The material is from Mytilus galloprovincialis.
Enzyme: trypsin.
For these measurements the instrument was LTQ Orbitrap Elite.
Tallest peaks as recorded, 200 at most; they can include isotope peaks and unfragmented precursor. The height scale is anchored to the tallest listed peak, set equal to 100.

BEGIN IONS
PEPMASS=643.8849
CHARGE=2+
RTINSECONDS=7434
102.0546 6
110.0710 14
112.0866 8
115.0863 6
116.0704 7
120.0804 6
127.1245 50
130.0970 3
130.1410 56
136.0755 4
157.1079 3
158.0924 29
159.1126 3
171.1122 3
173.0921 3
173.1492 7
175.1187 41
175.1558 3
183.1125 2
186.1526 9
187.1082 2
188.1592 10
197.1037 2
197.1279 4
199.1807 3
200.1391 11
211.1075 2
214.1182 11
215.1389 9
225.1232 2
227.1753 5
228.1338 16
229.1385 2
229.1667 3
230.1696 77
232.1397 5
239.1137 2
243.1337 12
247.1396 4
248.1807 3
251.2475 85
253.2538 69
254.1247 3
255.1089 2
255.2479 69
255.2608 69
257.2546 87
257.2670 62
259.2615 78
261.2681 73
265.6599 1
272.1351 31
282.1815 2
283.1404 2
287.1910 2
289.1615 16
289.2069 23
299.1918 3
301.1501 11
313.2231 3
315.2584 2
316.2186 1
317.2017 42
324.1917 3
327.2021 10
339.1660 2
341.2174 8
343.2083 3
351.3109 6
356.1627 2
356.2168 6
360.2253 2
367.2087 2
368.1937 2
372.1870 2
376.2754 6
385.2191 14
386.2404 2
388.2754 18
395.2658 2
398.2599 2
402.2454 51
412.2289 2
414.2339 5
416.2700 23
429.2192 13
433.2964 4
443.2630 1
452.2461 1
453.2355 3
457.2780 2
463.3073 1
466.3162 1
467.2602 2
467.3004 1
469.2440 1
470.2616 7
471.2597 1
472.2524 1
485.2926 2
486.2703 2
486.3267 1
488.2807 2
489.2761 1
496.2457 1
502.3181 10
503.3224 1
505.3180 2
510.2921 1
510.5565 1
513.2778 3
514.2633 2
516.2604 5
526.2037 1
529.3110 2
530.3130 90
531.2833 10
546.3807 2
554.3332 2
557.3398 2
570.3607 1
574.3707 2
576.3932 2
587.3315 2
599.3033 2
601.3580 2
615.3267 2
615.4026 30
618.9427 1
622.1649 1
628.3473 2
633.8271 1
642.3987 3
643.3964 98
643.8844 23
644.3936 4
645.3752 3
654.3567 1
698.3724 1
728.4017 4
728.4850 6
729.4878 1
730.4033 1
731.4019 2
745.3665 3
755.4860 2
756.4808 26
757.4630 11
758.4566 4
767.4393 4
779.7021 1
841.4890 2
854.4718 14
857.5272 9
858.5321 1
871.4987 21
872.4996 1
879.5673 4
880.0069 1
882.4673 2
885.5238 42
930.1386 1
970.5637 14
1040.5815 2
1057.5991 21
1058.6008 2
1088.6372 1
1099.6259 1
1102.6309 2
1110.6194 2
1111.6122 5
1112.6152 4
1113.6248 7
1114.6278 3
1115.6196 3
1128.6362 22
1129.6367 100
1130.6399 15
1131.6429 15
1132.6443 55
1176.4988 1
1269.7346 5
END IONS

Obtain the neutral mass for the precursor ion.
That works out to 1285.755 Da: (m/z − 1.00728) × 2.

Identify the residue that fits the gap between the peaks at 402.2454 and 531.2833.
Gap: 129.0379 | Match: glutamate (E) | Residue mass: 129.0426

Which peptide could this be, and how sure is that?
- [+229.1629]-SVNLLEIGGR	firm, 99%

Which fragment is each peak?
530.3130 = b(3), 230.1696 = intact tag, 130.1410 = tag reporter, 402.2454 = y(4), 127.1245 = tag reporter, 885.5238 = b(6), 317.2017 = b(1), 175.1187 = y(1), 272.1351 = y(3)-NH3, 158.0924 = y(1)-NH3, 756.4808 = b(5), 289.2069 = a(1), 416.2700 = b(2), 643.8844 = precursor++, 871.4987 = y(8), 388.2754 = a(2), 289.1615 = y(3), 228.1338 = internal IGG, 970.5637 = y(9), 385.2191 = y(4)-NH3, 854.4718 = y(8)-NH3, 757.4630 = y(7), 531.2833 = y(5), 502.3181 = a(3), 327.2021 = internal VNL, 857.5272 = a(6), 341.2174 = internal NLL, 112.0866 = immonium R-NH3, 470.2616 = internal NLLE, 728.4850 = a(5), 102.0546 = immonium E, 356.2168 = internal LLE, 232.1397 = y(2), 157.1079 = y(1)-H2O, 398.2599 = b(2)-H2O, 514.2633 = y(5)-NH3, 229.1385 = internal IGG isotope, 858.5321 = a(6) isotope, 872.4996 = y(8) isotope, 729.4878 = a(5) isotope, 503.3224 = a(3) isotope

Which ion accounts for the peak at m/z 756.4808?
The peak at m/z 756.4808 comes from b(5), that is, the first 5 residues (SVNLL), charge 1+.

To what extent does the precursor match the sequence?
A theoretical m/z of 643.8851 puts the error at -0.3 ppm.

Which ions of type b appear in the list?
b1, b2, b3, b5 and b6.